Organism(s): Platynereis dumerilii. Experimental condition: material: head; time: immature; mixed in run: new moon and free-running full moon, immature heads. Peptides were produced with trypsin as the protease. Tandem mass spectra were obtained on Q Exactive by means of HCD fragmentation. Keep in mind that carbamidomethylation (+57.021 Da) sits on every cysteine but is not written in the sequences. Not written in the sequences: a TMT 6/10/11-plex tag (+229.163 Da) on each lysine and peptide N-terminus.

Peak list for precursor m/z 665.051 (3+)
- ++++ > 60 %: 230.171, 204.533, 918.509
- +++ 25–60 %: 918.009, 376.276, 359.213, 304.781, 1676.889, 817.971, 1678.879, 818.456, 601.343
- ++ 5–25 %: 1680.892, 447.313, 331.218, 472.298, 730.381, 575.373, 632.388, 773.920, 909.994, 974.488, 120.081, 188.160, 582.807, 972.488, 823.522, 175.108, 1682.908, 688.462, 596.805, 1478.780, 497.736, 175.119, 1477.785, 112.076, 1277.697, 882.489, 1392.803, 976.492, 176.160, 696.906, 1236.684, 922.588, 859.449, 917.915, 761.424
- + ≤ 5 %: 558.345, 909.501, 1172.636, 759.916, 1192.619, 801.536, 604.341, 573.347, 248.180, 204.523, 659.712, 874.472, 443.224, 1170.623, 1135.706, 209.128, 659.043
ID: no reliable match
Precursor neutral mass: 1992.131 Da